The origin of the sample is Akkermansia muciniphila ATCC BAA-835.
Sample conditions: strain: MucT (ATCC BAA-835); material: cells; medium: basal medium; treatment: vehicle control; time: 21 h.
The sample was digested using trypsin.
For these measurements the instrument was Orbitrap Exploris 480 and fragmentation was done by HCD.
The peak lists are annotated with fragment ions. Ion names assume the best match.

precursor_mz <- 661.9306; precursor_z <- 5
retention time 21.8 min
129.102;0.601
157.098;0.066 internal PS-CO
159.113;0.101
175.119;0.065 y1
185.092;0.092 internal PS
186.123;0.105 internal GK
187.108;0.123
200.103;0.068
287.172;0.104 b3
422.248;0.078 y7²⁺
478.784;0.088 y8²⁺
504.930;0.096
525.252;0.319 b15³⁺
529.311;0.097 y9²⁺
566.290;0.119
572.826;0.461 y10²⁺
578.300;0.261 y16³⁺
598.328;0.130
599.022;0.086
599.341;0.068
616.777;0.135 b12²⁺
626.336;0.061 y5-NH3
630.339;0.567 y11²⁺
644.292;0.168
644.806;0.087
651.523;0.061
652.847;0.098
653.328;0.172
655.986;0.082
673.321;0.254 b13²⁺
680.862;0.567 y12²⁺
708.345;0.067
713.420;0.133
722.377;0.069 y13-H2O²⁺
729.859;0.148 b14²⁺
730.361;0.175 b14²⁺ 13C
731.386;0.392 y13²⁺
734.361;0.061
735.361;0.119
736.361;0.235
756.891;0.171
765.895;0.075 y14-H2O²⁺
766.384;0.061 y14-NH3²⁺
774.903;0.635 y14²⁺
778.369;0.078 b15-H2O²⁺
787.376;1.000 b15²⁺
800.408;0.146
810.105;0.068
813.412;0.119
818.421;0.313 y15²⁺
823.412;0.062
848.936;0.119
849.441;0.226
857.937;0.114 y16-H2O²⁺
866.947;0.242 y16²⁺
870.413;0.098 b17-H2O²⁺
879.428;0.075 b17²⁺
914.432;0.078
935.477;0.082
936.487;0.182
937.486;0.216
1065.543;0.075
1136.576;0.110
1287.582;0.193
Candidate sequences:
- TGKPVDMGGHHDLLDPSSTTDSTLVTPSQRR (99%)
Formula: C137H225N43O50S
Precursor mass error: +1.8 ppm
Cleavages seen: 15 of 30
Measured neutral mass: 3304.617 Da